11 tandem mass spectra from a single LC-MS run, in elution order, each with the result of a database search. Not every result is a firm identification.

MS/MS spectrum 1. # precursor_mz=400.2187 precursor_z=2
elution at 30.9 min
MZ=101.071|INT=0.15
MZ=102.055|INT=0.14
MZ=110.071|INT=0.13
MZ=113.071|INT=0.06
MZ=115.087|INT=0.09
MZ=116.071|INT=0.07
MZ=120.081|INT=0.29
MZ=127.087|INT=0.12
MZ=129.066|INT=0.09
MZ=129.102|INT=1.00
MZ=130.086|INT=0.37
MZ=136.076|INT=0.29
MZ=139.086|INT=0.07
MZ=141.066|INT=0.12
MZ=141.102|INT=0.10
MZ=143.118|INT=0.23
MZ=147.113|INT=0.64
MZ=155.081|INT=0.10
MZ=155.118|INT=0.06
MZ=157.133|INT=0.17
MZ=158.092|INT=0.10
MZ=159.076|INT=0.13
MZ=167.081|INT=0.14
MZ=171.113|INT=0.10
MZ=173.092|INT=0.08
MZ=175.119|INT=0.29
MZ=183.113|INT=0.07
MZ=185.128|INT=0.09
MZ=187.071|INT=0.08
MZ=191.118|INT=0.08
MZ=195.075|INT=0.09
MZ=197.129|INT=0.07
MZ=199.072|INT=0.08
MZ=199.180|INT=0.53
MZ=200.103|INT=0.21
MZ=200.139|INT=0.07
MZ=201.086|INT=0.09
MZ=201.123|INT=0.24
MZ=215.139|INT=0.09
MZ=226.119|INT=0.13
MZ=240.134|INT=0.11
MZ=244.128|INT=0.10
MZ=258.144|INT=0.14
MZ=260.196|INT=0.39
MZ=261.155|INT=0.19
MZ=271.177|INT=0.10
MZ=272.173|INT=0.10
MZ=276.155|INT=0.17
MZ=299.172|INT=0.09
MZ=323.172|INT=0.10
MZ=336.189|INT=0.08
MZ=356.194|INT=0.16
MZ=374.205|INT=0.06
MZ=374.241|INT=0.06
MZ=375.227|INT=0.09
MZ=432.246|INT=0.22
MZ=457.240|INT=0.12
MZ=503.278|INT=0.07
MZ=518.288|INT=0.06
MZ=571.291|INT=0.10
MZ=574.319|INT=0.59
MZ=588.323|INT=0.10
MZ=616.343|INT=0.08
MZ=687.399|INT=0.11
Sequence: (+26)-QGGVGDLK
Match probability: 0.85
Alternatives: something unlisted, 0.15
Bonds covered: 5 of 7
Stretches of unproven order: G2-V4
Labelled peaks: immonium Q 101.071, a1 127.087, y1-H2O 129.102, y1-NH3 130.086, y1 147.113, b1 155.081, b2-NH3 195.075, y2 260.196, y3 375.227, y4 432.246

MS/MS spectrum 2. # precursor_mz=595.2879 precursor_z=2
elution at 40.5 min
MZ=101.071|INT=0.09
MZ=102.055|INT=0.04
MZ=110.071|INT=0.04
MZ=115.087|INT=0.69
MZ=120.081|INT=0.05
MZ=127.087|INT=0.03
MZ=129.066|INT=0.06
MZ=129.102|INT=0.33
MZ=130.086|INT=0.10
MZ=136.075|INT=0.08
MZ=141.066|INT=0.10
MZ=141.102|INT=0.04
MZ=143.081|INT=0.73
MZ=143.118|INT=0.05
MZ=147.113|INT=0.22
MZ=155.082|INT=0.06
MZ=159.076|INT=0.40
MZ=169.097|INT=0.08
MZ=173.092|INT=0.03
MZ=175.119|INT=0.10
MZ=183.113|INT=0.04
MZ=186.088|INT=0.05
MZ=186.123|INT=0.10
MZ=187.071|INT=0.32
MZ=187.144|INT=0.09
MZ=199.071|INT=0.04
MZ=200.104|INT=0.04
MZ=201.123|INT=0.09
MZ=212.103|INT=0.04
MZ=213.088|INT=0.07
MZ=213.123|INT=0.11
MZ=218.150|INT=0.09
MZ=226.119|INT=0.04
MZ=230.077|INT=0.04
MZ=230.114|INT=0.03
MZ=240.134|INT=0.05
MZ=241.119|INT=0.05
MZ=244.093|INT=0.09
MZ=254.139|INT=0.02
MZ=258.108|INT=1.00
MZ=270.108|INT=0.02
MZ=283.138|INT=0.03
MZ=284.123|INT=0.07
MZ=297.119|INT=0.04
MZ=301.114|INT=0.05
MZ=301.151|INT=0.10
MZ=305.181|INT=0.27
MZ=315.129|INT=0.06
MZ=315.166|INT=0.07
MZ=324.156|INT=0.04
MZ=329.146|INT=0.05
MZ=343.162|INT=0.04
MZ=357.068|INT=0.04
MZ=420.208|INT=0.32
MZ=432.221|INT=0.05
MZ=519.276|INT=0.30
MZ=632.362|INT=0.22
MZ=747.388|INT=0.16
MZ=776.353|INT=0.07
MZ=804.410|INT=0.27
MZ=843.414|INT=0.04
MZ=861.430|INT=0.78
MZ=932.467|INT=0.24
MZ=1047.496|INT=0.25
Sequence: AADAGGN(deam)LVDSAK
Match probability: 0.99
Bonds covered: 11 of 12
Source protein: Antifreeze protein (D9Q98_007843, A0A9D4THP8)
Position in protein: 537-549
Taxon: Chlorella vulgaris
Stretches of unproven order: none
Labelled peaks: AG-CO internal 101.071, a2 115.087, AG internal 129.066, y1-H2O 129.102, y1-NH3 130.086, SA-H2O internal 141.066, b2 143.081, y1 147.113, SA internal 159.076, AGG internal 186.088, AD internal 187.071, y2-NH3 201.123, y2 218.150, GGN(deam) internal 230.077, a3 230.114, DAG internal 244.093, b3 258.108, DAGG internal 301.114, a4 301.151, y3 305.181, ADAG internal 315.129, b4 329.146, GGN(deam)L internal 343.162, y4 420.208, y5 519.276, y6 632.362, y7 747.388, y8 804.410, y9-H2O 843.414, y9 861.430, y10 932.467, y11 1047.496

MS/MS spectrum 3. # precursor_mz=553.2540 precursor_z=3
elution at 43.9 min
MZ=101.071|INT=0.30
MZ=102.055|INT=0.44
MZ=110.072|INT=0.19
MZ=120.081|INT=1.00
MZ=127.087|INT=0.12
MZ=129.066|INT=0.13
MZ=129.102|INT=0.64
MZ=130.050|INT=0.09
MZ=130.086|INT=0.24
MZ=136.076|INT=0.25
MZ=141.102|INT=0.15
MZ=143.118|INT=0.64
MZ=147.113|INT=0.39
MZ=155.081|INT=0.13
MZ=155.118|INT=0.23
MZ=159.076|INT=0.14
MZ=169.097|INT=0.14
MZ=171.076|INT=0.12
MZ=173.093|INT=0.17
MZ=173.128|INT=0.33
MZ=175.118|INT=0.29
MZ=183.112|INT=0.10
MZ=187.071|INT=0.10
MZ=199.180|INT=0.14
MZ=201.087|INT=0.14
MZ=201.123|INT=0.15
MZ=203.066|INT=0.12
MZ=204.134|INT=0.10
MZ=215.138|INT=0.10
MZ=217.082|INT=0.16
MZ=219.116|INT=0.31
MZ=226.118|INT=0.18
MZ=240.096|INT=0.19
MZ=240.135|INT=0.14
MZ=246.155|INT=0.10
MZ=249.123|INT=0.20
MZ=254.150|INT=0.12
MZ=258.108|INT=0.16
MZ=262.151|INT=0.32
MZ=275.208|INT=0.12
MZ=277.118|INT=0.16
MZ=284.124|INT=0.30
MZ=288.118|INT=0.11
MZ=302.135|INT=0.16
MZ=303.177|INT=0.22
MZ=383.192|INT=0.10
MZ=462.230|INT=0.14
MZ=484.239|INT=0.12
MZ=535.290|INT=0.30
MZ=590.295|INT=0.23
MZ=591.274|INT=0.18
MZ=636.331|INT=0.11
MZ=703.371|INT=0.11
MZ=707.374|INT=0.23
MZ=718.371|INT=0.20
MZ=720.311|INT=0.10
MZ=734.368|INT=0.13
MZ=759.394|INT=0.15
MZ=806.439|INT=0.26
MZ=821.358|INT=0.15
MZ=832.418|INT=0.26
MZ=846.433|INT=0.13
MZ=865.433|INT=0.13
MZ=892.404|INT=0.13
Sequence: M(ox)VSEAEEFAEQDKK isolated at M+1
Match probability: 0.60
Alternatives: something unlisted, 0.40
Labelled peaks: immonium Q 101.071, immonium E 102.055, immonium F 120.081, y1-H2O 129.102, y1-NH3 130.086, y1 147.113, b2-CH4SO 183.112, a2 219.116, y2 275.208, y6 718.371, y7 865.433

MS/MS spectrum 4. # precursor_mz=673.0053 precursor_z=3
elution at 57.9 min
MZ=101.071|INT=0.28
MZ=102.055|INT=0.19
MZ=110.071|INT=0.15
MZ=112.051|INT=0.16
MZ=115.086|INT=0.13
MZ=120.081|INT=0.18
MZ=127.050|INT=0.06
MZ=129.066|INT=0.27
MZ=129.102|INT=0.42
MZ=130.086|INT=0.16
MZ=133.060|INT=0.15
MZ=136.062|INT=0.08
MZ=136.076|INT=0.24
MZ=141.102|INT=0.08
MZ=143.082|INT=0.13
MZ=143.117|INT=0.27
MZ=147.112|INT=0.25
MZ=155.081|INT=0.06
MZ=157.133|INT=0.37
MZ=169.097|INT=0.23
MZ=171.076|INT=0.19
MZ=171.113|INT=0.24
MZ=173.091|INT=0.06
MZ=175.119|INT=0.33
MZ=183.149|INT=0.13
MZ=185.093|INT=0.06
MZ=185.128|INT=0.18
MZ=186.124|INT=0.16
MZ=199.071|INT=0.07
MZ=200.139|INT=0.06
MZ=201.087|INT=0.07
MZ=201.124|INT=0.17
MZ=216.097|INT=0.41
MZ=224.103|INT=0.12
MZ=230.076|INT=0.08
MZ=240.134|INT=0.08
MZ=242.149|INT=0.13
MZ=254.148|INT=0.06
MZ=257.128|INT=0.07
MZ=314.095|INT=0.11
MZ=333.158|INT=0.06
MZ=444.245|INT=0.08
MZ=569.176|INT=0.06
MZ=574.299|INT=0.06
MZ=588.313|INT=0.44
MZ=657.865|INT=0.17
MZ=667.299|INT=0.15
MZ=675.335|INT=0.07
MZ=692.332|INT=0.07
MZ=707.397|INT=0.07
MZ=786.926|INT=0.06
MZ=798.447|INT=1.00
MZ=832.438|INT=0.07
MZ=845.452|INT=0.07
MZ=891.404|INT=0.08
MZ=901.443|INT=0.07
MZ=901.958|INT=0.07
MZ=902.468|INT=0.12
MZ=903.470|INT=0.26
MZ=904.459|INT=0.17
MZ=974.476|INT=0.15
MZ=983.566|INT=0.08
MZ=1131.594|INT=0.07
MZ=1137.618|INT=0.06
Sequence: TNDDGTVLAM(ox)K(cam)PIPTNTR
Match probability: 0.40
Alternatives: something unlisted, 0.60
Labelled peaks: y1 175.119, b2-NH3 199.071, b2 216.097, b3-NH3 314.095, y5 588.313, y11++ 657.865, y12++ 707.397, y7 798.447, y8 983.566

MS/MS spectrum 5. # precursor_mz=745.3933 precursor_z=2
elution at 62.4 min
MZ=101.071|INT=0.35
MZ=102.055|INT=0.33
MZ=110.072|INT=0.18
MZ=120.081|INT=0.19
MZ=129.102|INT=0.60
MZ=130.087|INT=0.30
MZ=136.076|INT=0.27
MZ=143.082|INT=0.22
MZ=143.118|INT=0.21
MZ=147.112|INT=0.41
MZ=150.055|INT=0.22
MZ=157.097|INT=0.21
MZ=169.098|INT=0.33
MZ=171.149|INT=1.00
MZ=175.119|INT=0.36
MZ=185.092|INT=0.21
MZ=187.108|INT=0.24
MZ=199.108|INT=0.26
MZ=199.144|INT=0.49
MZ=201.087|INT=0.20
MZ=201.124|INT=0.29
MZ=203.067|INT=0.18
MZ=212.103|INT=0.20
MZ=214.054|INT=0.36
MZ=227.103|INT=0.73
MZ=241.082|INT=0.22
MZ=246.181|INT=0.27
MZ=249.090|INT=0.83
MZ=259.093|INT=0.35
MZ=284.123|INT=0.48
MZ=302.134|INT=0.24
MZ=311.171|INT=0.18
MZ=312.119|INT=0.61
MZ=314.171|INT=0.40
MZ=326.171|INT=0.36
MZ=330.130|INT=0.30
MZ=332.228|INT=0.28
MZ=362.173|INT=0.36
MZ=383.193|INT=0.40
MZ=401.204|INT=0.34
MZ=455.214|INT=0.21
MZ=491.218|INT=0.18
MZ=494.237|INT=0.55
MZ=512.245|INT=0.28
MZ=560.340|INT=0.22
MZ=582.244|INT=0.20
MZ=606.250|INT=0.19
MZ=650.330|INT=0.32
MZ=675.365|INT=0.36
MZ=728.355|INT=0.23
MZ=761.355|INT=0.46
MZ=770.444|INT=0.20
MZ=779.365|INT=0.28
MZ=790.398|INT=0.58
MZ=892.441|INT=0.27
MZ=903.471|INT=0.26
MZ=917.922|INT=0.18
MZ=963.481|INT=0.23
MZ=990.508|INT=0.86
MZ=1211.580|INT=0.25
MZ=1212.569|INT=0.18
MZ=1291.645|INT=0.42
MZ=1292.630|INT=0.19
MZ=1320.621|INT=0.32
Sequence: VVDSVSLN(deam)DLDGKK
Match probability: 0.99
Bonds covered: 10 of 13
Source protein: Iron-binding zinc finger CDGSH type domain-containing protein (D9Q98_003208, A0A9D4TSB6)
Position in protein: 48-61
Taxon: Chlorella vulgaris
Stretches of unproven order: L10-D11, G12-K13
Labelled peaks: y1-H2O 129.102, y1-NH3 130.087, y1 147.112, a2 171.149, b2 199.144, VDS-H2O internal 284.123, VDS internal 302.134, b3 314.171, y3 332.228, b4-H2O 383.193, b4 401.204, y5 560.340, y6 675.365, y7 790.398, y8 903.471, y9 990.508, y12 1291.645

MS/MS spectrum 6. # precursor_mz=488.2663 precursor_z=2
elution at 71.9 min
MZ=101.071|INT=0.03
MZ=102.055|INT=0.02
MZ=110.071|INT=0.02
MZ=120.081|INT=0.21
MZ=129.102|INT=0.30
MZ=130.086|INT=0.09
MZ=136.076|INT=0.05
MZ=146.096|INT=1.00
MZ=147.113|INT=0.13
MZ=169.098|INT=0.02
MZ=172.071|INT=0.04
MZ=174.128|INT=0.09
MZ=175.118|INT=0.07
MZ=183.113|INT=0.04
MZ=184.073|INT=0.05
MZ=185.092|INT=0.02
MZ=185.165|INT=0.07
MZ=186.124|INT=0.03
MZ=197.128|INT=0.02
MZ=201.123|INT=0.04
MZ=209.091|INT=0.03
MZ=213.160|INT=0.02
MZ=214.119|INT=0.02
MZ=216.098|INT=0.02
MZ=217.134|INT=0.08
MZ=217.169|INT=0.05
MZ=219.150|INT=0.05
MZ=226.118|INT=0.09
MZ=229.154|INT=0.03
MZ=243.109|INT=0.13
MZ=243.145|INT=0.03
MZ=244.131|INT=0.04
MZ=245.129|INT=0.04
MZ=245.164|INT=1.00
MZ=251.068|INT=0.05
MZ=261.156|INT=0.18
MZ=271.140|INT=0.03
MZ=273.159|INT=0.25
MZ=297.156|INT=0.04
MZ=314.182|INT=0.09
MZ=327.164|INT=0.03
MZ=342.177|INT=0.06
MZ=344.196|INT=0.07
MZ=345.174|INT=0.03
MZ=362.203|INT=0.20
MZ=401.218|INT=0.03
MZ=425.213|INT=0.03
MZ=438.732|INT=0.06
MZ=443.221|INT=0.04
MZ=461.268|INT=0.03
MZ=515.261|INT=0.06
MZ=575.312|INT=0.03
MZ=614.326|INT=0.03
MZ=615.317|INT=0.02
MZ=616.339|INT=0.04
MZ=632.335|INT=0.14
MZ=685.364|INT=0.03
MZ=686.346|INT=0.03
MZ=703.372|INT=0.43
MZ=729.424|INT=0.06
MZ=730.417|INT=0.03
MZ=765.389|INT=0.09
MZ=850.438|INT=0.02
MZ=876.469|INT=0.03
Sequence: (+26)-VFAGNVTNK
Match probability: 0.85
Alternatives: something unlisted, 0.15
Bonds covered: 8 of 8
Source protein: PsbP C-terminal domain-containing protein (D9Q98_003781, A0A9D4YXG9)
Position in protein: 68-76
Taxon: Chlorella vulgaris
Stretches of unproven order: none
Labelled peaks: immonium F 120.081, y1-H2O 129.102, y1-NH3 130.086, y1 147.113, GN internal 172.071, VT-H2O internal 183.113, NV-CO internal 186.124, VT internal 201.123, NV internal 214.119, TN internal 216.098, AGN internal 243.109, y2-H2O 243.145, y2-NH3 244.131, a2 245.164, y2 261.156, GNV internal 271.140, b2 273.159, AGNV internal 342.177, b3 344.196, y3-NH3 345.174, y3 362.203, b4 401.218, y4 461.268, b5 515.261, y5 575.312, b6 614.326, y6 632.335, y7-H2O 685.364, y7-NH3 686.346, y7 703.372, y8 850.438

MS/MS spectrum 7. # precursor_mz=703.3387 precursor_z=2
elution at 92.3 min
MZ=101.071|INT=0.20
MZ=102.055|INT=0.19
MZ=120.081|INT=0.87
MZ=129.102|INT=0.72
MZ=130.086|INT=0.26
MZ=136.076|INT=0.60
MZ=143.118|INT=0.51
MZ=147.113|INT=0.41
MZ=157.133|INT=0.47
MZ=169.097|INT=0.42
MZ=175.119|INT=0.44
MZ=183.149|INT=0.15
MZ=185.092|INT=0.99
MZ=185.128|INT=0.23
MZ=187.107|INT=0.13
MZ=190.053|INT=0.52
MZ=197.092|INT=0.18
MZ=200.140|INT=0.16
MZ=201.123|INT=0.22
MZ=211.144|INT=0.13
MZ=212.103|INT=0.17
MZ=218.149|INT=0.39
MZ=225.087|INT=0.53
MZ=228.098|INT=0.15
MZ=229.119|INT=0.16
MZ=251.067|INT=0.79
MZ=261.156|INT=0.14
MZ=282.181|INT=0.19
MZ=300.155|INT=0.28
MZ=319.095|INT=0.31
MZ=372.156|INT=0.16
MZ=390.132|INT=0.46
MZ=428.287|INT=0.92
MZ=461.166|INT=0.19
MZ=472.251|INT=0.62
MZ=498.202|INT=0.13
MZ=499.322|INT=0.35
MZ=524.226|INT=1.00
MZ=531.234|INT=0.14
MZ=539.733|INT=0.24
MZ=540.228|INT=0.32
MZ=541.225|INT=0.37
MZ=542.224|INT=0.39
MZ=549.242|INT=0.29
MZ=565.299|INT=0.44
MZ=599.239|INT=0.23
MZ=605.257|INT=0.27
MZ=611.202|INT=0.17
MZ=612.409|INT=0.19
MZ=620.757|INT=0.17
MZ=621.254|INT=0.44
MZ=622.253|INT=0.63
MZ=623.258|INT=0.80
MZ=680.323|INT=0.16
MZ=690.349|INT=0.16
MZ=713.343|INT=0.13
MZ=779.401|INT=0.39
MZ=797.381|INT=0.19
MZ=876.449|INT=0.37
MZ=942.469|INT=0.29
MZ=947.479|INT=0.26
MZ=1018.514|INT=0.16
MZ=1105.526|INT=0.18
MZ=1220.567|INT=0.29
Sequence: ALDYYYQALER isolated at M+1
Match probability: 0.65
Alternatives: something unlisted, 0.35
Labelled peaks: immonium Q 101.071, immonium E 102.055, immonium Y 136.076, a2 157.133, y1 175.119, b2 185.128, b3 300.155, y6 779.401, y7 942.469, y8 1105.526, y9 1220.567

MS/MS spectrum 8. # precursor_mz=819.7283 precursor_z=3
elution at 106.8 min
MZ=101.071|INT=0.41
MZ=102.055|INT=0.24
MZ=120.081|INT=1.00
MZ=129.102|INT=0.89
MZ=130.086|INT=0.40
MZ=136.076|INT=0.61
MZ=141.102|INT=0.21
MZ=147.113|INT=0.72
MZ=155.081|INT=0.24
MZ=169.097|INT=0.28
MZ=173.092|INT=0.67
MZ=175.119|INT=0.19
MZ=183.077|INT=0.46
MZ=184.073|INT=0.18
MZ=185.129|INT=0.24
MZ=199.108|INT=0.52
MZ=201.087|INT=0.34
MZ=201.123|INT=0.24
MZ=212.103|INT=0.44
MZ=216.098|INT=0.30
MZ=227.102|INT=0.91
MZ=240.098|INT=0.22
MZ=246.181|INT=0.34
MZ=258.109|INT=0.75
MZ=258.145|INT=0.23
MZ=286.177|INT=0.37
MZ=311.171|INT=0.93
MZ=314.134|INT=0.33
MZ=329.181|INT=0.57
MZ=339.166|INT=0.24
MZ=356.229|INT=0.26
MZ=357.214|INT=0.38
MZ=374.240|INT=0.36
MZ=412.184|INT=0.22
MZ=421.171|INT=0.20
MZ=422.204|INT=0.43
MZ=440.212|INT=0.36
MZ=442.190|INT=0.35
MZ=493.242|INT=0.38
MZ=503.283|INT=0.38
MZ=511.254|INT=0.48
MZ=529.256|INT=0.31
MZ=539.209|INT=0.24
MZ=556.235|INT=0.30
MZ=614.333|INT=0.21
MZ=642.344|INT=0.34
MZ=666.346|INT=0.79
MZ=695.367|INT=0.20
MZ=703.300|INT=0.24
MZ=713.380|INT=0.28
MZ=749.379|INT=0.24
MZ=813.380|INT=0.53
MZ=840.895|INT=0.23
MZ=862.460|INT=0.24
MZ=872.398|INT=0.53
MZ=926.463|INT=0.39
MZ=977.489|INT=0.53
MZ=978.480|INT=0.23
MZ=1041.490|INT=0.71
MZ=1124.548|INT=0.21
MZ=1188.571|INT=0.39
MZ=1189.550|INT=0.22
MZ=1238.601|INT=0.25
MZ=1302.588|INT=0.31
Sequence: EAGVTALAPESQNFDLM(ox)YEQVK isolated at M+1
Match probability: 0.99
Bonds covered: 14 of 21
Source protein: Phosphoribulokinase (D9Q98_007999, A0A9D4YU27)
Position in protein: 131-152
Taxon: Chlorella vulgaris
Stretches of unproven order: E1-A2, V4-A6, P9-N13
Labelled peaks: immonium Q 101.071, a1 102.055, immonium F 120.081, y1-H2O 129.102, y1-NH3 130.086, immonium Y 136.076, AP-CO internal 141.102, y1 147.113, AP internal 169.097, a2 173.092, b2-H2O 183.077, AL internal 185.129, PE-CO internal 199.108, b2 201.087, VT internal 201.123, SQ internal 216.098, PE internal 227.102, b3-H2O 240.098, y2 246.181, b3 258.109, GVT internal 258.145, TAL internal 286.177, PES internal 314.134, AGVT internal 329.181, b4-H2O 339.166, y3-H2O 356.229, y3-NH3 357.214, y3 374.240, YEQ internal 421.171, b5-H2O 440.212, PESQ internal 442.190, y4 503.283, b6-H2O 511.254, b6 529.256, PESQN internal 556.235, b7 642.344, y5 666.346, b8-H2O 695.367, PESQNF internal 703.300, b8 713.380, y6-CH4SO 749.379, y6 813.380, y7-CH4SO 862.460, y14++ 872.398, y7 926.463, y8-CH4SO 977.489, y8 1041.490, y9 1188.571, y10-CH4SO 1238.601

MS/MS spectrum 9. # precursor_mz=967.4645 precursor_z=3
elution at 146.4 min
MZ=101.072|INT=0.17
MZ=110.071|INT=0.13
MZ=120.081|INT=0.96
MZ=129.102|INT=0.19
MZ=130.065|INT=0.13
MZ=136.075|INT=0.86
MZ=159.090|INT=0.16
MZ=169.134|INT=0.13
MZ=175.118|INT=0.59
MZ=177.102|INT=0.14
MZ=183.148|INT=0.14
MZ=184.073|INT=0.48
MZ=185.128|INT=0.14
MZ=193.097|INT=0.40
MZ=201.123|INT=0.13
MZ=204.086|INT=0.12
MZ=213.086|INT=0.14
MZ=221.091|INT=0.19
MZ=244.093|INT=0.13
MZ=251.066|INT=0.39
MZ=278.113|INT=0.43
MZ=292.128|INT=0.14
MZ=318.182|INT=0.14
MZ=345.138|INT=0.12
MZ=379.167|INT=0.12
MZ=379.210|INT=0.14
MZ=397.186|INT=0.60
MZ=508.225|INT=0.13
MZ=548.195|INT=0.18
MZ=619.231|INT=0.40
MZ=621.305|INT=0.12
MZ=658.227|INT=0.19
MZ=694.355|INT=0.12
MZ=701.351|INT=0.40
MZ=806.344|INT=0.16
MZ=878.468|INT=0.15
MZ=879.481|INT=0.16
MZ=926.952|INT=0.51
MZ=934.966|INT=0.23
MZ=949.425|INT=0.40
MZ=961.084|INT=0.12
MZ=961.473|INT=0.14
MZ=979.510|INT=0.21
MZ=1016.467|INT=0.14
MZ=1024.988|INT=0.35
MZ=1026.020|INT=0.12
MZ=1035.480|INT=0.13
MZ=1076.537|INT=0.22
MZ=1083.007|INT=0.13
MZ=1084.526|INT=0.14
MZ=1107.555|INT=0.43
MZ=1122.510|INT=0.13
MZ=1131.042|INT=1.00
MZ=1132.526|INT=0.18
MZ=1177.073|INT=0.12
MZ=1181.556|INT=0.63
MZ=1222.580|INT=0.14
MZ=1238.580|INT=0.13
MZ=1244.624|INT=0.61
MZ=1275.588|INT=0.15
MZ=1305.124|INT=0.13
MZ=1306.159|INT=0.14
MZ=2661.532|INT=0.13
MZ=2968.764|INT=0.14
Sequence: GYGFITPDSGGEDLFVHQTAIVSEGFR isolated at M+1
Match probability: 0.90
Bonds covered: 11 of 26
Source protein: CSD domain-containing protein (D9Q98_000111, A0A9D4TXJ4)
Position in protein: 17-43
Taxon: Chlorella vulgaris
Stretches of unproven order: G1-Y2, F4-I5, P7-D8, S9-V16, H17-Q18, A20-I21, V22-E24, G25-F26
Labelled peaks: immonium Q 101.072, immonium H 110.071, immonium F 120.081, immonium Y 136.075, y1 175.118, AI internal 185.128, a2 193.097, PD internal 213.086, b2 221.091, GGE internal 244.093, b3 278.113, GFI internal 318.182, y3 379.210, b6-H2O 621.305, y6 694.355, y8 878.468, precursor-NH3+++ 961.473, y9 979.510, y19++ 1024.988, y21++ 1131.042, y22++ 1181.556, y11 1244.624

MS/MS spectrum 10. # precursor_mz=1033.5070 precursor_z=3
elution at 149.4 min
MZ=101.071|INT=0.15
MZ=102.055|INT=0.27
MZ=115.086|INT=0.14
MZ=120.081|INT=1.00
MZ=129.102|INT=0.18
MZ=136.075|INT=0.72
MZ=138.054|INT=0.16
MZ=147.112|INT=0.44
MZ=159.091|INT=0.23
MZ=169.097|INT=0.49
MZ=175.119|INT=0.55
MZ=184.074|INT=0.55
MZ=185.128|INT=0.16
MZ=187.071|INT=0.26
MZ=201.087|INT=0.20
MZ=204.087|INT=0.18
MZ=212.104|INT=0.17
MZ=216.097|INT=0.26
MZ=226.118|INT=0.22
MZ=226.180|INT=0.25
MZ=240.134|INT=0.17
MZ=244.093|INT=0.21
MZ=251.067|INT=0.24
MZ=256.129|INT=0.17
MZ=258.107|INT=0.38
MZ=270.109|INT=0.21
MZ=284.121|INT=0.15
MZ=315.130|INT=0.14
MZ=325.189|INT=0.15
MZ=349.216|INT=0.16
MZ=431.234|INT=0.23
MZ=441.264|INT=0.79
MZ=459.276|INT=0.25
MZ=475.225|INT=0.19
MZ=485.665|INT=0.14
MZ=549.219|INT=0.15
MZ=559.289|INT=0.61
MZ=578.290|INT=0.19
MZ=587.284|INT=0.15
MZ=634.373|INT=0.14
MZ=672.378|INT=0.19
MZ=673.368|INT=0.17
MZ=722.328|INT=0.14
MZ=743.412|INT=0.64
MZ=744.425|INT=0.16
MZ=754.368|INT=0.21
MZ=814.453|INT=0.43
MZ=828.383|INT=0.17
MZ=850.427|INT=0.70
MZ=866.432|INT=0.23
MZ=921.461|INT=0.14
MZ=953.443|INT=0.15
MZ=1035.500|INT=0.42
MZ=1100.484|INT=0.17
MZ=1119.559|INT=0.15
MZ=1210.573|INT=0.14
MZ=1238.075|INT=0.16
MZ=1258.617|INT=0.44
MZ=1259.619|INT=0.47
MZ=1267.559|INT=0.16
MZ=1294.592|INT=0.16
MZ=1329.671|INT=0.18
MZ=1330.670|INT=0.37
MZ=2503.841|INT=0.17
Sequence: QLEEAGAELAAAEAASQQAESDLAALQQQR isolated at M+1
Match probability: 0.90
Bonds covered: 7 of 29
Source protein: RCK N-terminal domain-containing protein (D9Q98_003772, A0A9D4TQU1)
Position in protein: 143-172
Taxon: Chlorella vulgaris
Stretches of unproven order: Q1-Q18, A19-L23
Labelled peaks: a1 101.071, immonium E 102.055, y1 175.119, EAG internal 258.107, y3 431.234, y4 559.289, y5 672.378, y6 743.412, y7 814.453, y12 1329.671, y12 isotope 1330.670

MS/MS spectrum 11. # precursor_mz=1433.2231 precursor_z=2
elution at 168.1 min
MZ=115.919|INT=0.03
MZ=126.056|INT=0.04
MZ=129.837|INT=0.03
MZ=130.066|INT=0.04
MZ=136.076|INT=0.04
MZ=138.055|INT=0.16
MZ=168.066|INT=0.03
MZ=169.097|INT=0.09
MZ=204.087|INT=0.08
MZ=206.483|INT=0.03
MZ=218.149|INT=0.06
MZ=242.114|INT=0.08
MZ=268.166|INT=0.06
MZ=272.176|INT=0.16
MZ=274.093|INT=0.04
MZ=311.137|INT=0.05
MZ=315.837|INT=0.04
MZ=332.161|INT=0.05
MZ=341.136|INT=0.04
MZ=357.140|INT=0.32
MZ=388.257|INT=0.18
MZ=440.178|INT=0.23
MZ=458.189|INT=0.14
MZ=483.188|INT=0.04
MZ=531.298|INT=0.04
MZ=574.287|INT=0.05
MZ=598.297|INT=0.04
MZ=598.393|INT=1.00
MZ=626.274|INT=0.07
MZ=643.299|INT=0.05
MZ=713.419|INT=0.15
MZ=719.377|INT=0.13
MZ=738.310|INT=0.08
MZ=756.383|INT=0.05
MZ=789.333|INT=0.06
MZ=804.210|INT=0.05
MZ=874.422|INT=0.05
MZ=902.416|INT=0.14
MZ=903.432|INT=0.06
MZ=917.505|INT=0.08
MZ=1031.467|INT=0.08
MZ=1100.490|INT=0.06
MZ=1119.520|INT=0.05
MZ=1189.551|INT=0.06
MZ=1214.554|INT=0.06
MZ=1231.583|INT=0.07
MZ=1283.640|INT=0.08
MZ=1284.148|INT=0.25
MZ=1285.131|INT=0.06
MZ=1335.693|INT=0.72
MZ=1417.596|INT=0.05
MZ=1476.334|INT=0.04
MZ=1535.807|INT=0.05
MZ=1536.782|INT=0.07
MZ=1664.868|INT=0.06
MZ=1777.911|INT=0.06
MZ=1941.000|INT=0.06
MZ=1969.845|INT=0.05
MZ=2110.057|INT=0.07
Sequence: WLPGSDTPAYLESLPASYGFDPLGLAK
Match probability: 0.90
Bonds covered: 10 of 26
Stretches of unproven order: W1-L2, P3-A9, Y10-L11, S13-L14, P15-Y18, G19-F20, P22-L23, G24-L25, A26-K27
Labelled peaks: immonium Y 136.076, PA internal 169.097, y2 218.149, PGS internal 242.114, LPG internal 268.166, a2 272.176, PAY internal 332.161, PGSD internal 357.140, y4 388.257, PGSDT internal 458.189, YGFD internal 483.188, PAYLE internal 574.287, y6 598.393, y7 713.419, y9 917.505, y25++ 1283.640, y13 1335.693, y15 1535.807, y16 1664.868, y18 1941.000

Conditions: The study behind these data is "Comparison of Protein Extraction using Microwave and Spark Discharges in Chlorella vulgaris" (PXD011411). Material from Chlorella vulgaris was analysed. Conditions of this sample: material: whole cells; treatment: spark discharge; extract: pellet; time: directly processed. For digestion, trypsin was used. Note that the data were acquired on Q Exactive with HCD fragmentation.